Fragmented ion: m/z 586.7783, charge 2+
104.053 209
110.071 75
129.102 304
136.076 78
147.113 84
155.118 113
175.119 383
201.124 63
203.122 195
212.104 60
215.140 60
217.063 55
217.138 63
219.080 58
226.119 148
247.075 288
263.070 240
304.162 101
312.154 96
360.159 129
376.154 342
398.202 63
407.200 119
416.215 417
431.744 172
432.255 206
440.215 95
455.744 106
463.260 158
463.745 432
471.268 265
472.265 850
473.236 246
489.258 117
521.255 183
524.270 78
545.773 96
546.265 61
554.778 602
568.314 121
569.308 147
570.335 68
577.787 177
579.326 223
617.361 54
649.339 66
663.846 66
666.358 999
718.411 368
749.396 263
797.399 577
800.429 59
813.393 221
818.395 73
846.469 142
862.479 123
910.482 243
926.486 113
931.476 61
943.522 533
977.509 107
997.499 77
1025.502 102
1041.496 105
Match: MDLM(+15.99)SFKER
P(correct): 85%
Alternatives: M(+15.99)DLMSFKER [10%]
These differ only in where the modification sits.
Chemical formula: C49H81N13O16S2; Intensity explained: 44%; Bonds covered: 8 of 8; Taxon: Methanococcus maripaludis
Peak labels (best match): 104.053 immonium M | 175.119 y1 | 219.080 a2 | 247.075 b2 | 304.162 y2 | 360.159 b3 | 376.154 internal DLM(+15.99) | 407.200 y6++ | 431.744 y7-CH4SO++ | 432.255 y3 | 463.745 y7++ | 489.258 y8-CH4SO++ | 521.255 y8++ | 554.778 parent-CH4SO++ | 579.326 y4 | 666.358 y5 | 749.396 y6-CH4SO | 813.393 y6 | 862.479 y7-CH4SO | 926.486 y7 | 977.509 y8-CH4SO | 1041.496 y8

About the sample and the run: Species in the dataset: Nitratidesulfovibrio vulgaris str. Hildenborough and Methanococcus maripaludis S2. Conditions of this sample: treatment: monoculture; material: whole cells; medium: CCMA medium, anaerobic, 37 °C; time: stationary phase. The digestion used trypsin. Instrument: Orbitrap Exploris 480, HCD.